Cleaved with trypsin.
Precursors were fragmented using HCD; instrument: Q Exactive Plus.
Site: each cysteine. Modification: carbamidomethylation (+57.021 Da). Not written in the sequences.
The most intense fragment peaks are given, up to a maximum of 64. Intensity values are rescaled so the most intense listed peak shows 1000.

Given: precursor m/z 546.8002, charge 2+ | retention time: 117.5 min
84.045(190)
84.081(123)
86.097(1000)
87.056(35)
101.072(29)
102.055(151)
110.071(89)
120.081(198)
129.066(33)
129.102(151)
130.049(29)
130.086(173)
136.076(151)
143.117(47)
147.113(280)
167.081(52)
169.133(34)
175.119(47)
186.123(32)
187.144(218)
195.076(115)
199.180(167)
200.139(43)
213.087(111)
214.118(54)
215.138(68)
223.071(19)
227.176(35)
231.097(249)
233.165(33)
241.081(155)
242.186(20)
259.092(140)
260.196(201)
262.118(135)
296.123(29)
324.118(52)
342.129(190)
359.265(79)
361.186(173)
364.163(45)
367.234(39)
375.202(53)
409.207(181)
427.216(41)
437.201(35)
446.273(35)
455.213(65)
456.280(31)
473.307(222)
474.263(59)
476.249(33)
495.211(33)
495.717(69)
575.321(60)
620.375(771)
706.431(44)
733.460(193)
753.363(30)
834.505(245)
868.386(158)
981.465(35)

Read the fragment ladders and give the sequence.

The precursor ion (m/z 546.8002, charge 2+) has a neutral mass of 1091.586 Da.

The y-ion series, read from the C-terminus, with a start of 19.018 (water plus a proton):
y1 147.113: +128.095 = K
y2 260.196: +113.083 = L/I
y3 359.265: +99.069 = V
y4 473.307: +114.042 = N
y5 620.375: +147.068 = F
y6 733.460: +113.085 = L/I
y7 834.505: +101.045 = T
Delta (MH+ - last y): 258.09 = a mass that would fit E + E

Sequence with mass gaps: <258.09>TLFNVLK. Leu and Ile weigh the same, so both are written L.

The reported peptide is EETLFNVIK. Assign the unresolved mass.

258.09 Da is EE, whose residues add up to 258.085.
Calculated mass 1091.586 Da; observed 1091.586 Da.

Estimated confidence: 0.99
Explained peaks: 84.045 [immonium E-H2O]; 84.081 [immonium K-NH3]; 86.097 [immonium L/I]; 87.056 [immonium N]; 102.055 [a1]; 120.081 [immonium F]; 129.102 [y1-H2O]; 130.086 [y1-NH3]; 147.113 [y1]; 186.123 [internal NV-CO]; 187.144 [internal TL-CO]; 214.118 [internal NV]; 215.138 [internal TL]; 231.097 [a2]; 241.081 [b2-H2O]; 242.186 [y2-H2O]; 259.092 [b2]; 260.196 [y2]; 262.118 [internal FN]; 342.129 [b3-H2O]; 359.265 [y3]; 361.186 [internal FNV]; 367.234 [y6^2+]; 375.202 [internal LFN]; 455.213 [b4-H2O]; 456.280 [y4-NH3]; 473.307 [y4]; 476.249 [internal TLFN]; 620.375 [y5]; 733.460 [y6]; 834.505 [y7]